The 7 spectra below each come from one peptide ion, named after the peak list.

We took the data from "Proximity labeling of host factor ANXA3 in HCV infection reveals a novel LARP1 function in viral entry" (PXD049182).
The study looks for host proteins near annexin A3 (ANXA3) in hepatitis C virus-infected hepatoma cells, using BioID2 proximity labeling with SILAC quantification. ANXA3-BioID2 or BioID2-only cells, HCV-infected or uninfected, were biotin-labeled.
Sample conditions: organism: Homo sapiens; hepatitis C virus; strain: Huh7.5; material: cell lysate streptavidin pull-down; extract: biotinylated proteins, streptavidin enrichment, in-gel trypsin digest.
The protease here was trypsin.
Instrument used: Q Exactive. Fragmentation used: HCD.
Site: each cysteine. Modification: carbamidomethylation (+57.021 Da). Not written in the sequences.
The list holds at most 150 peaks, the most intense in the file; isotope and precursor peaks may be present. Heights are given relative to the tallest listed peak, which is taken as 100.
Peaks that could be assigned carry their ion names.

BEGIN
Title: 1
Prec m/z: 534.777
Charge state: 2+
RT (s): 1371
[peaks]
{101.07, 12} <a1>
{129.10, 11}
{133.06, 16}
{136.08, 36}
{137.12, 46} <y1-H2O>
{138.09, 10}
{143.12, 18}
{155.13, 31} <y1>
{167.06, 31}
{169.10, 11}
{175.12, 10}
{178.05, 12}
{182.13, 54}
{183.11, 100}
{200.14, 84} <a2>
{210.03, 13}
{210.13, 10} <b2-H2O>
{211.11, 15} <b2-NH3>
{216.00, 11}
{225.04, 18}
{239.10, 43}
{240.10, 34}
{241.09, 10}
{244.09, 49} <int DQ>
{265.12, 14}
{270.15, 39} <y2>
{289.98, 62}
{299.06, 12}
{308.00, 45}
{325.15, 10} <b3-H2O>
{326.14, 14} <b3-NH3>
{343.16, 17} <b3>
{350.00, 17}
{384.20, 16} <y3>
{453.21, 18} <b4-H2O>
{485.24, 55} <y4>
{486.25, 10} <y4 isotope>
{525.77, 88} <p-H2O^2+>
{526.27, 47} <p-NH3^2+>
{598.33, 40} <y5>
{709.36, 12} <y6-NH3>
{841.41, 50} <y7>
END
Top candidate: QVDQLTNDK[Label:13C(6)15N(2)] - 0.99
Intensity explained: 53%

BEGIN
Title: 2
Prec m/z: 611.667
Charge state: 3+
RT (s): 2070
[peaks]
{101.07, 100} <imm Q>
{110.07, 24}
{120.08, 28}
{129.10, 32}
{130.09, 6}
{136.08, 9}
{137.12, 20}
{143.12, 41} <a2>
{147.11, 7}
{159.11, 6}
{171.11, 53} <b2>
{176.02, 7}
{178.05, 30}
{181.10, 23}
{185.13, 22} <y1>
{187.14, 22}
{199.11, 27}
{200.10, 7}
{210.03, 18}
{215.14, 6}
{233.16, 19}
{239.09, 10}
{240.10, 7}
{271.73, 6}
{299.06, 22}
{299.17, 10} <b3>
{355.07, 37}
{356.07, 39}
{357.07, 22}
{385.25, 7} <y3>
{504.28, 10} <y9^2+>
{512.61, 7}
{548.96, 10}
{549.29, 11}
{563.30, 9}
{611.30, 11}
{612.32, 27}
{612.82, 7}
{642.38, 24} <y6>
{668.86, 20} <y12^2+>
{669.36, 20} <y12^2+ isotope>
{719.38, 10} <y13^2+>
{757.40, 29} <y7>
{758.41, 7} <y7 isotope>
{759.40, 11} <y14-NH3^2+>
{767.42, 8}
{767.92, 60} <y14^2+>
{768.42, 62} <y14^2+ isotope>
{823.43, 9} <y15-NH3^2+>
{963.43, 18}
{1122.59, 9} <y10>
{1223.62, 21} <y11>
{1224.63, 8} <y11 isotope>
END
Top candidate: VAQPTITDNK[Label:13C(6)15N(2)]DGTVTVR[Label:13C(6)15N(4)] - 0.99
Intensity explained: 50%

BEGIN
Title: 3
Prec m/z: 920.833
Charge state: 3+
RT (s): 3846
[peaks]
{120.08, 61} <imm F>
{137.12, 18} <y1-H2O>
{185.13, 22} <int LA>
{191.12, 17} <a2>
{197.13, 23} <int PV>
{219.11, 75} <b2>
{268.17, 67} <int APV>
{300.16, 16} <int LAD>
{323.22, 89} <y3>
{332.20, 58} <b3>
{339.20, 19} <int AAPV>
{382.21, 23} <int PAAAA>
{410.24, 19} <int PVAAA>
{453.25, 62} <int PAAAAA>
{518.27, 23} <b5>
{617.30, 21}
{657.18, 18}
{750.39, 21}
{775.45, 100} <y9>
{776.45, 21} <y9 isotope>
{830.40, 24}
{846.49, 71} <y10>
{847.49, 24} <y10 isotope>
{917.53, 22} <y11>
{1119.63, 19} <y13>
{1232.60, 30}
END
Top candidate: AFLADPSAFVAAAPVAAATTAAPAAAAAPAK[Label:13C(6)15N(2)] - 0.90
Intensity explained: 88%

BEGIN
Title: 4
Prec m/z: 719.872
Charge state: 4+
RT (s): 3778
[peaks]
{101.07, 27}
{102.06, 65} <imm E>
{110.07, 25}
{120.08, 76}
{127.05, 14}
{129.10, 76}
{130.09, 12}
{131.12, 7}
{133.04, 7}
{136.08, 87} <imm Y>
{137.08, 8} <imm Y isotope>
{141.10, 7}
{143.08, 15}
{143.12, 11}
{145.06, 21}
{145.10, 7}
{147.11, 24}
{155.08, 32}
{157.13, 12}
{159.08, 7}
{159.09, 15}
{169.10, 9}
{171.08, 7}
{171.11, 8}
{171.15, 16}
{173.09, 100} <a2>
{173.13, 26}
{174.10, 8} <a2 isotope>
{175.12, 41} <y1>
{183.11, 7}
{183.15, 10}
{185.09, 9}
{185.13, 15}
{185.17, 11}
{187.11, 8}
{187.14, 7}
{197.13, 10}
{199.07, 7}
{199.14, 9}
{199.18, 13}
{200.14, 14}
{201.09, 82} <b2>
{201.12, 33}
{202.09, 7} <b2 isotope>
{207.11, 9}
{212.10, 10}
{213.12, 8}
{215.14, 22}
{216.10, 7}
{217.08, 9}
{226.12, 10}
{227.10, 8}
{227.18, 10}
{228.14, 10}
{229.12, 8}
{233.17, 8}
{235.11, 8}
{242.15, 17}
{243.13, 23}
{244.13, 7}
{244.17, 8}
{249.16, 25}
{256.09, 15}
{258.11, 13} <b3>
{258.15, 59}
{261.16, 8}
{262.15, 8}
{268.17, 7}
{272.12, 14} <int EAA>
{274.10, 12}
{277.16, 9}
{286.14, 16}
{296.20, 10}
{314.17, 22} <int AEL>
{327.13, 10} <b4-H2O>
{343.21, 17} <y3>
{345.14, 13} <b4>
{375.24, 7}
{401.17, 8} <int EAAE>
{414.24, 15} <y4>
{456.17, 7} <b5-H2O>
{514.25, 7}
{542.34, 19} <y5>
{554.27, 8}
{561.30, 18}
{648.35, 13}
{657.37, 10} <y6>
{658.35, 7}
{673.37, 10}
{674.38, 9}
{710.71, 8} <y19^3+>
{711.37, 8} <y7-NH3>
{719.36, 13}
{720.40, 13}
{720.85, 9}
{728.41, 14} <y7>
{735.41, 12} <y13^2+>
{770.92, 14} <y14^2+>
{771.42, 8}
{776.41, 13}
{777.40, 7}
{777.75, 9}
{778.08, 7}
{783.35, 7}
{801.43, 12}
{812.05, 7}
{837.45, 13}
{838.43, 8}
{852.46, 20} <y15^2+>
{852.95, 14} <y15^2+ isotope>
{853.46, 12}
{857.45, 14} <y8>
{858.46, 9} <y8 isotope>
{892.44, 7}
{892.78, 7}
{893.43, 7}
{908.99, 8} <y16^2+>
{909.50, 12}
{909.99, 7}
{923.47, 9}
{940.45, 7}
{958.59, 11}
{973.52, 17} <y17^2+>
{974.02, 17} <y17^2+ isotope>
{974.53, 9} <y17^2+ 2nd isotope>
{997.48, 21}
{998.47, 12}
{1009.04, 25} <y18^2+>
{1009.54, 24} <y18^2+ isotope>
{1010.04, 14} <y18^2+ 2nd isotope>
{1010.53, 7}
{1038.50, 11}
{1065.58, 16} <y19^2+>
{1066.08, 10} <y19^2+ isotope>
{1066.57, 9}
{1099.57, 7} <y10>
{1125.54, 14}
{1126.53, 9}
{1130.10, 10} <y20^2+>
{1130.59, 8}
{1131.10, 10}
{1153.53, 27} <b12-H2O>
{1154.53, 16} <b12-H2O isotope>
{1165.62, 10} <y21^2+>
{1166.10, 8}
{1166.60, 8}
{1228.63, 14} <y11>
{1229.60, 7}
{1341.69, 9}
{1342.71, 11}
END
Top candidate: AEGSEAAELAEIYAKLEEIEADKAPAR isolated at M+2 - 0.90
Intensity explained: 39%

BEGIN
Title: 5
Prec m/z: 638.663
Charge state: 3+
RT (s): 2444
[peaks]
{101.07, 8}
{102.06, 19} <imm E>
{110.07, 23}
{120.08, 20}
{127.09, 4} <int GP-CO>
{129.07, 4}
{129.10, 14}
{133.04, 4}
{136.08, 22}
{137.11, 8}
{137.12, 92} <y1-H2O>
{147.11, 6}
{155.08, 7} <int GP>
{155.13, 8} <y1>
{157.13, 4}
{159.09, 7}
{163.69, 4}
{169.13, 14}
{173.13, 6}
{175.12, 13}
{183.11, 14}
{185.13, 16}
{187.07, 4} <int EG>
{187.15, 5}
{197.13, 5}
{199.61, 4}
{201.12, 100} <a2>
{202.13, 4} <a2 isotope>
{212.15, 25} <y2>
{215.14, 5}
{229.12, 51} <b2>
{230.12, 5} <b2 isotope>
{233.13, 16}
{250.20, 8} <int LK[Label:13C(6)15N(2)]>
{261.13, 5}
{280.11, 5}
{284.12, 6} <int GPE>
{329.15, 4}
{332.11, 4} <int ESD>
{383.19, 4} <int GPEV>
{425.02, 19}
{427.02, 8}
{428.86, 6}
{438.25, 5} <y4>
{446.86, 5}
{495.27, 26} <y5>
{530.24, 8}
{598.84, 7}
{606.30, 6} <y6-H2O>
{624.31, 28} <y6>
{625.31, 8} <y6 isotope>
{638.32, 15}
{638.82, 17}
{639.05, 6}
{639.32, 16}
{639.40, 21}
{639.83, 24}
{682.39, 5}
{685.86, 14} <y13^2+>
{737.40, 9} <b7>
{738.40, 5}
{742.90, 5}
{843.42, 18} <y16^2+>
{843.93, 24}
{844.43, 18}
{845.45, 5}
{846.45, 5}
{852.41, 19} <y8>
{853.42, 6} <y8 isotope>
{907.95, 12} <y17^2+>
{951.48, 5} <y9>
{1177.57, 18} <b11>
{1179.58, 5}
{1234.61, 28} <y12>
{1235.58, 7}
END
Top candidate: VESDLK[Label:13C(6)15N(2)]GPEVDIEGPEGK[Label:13C(6)15N(2)] - 0.99
Intensity explained: 54%

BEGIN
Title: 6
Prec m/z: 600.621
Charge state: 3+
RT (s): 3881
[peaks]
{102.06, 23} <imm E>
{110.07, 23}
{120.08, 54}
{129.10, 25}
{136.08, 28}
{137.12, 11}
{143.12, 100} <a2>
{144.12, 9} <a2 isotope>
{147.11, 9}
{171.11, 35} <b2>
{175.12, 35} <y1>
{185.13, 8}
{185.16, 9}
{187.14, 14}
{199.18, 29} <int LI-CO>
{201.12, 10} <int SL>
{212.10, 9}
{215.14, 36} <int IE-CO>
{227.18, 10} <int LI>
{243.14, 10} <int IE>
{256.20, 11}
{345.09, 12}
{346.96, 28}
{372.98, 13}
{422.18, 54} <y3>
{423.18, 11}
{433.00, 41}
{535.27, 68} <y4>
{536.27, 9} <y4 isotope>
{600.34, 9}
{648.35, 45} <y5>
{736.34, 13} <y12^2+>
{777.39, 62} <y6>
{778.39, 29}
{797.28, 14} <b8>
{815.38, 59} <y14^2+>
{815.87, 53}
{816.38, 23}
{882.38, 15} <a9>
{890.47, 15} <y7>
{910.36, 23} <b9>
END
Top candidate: GLGTDEDSLIEIICSR plus a sodium ion in place of a proton (+21.982 Da), site not determined - 0.90

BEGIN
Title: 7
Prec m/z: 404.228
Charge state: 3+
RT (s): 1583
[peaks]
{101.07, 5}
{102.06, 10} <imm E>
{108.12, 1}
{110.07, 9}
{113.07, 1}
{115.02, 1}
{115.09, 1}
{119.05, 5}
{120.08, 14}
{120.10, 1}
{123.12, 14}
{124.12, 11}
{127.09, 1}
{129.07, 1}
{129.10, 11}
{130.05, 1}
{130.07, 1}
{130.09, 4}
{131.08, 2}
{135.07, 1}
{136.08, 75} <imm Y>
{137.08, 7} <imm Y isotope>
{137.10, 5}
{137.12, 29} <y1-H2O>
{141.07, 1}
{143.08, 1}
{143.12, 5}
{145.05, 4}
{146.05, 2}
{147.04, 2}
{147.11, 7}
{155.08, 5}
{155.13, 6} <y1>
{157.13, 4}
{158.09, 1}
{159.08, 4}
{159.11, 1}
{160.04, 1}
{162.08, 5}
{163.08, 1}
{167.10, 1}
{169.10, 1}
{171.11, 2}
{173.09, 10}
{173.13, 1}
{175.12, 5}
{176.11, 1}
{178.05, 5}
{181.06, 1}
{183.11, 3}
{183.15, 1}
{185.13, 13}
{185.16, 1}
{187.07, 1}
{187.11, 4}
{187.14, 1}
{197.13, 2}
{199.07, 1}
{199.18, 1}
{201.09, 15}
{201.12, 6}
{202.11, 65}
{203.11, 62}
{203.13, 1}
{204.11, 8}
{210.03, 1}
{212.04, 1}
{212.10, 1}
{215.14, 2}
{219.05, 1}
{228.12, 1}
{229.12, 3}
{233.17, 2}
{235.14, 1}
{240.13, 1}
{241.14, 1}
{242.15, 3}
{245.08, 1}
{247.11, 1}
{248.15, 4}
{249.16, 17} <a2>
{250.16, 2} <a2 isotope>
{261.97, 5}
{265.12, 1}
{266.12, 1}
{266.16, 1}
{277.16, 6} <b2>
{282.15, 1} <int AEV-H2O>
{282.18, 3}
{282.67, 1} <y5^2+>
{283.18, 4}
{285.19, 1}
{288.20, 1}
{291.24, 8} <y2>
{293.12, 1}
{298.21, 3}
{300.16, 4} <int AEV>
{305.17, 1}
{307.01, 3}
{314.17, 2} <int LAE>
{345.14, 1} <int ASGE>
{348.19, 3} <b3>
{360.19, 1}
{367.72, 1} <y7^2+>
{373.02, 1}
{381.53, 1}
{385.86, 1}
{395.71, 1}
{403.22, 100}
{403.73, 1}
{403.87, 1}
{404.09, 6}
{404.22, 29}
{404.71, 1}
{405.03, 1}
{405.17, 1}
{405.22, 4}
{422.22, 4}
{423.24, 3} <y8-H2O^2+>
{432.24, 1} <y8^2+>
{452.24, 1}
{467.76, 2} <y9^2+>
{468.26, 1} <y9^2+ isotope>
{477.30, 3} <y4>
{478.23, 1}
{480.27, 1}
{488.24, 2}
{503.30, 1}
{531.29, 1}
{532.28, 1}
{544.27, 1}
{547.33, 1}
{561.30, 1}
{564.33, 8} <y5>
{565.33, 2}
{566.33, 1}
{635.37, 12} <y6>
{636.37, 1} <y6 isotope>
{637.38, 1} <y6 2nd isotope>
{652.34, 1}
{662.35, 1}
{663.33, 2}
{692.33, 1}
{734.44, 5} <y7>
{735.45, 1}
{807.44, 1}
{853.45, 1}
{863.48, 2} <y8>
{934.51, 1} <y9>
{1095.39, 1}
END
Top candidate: YLAEVASGEK[Label:13C(6)15N(2)]K[Label:13C(6)15N(2)] - 0.99
Intensity explained: 27%